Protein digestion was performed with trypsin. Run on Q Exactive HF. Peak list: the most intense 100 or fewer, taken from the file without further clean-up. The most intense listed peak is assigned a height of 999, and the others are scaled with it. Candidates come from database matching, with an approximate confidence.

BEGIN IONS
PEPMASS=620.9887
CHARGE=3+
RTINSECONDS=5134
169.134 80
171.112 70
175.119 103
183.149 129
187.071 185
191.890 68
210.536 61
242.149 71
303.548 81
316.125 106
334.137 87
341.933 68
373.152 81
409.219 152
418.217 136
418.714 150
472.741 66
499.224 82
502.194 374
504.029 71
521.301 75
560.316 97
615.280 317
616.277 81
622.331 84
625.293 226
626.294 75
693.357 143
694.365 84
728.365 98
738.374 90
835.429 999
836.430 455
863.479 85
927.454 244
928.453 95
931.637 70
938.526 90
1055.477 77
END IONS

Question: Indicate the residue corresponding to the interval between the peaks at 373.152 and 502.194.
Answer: Observed 129.042, residue mass 129.043, matched to glutamate (E).

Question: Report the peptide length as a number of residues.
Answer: It contains 17 residues.

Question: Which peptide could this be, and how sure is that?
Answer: [-17.0265]-QGFGELLQAVPLTDSFR
Match confidence: 99%

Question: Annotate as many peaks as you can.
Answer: internal-AV at 171.112, y1 at 175.119, internal-GE at 187.071, internal-LQ at 242.149, b3 at 316.125, internal-FGE at 334.137, b4 at 373.152, y3 at 409.219, y7^2+ at 418.217, b5 at 502.194, b6 at 615.280, y5 at 625.293, y5 isotope at 626.294, b7 at 728.365, y6 at 738.374, y7 at 835.429, y7 isotope at 836.430, b9 at 927.454, b9 isotope at 928.453

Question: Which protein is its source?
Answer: DNA repair nuclease/redox regulator APEX1 (APEX1, P23196), residues 238 to 254.

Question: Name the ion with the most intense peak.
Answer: m/z 835.429: y7, the last 7 residues (PLTDSFR), charge 1+.

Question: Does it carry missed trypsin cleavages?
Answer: No missed sites.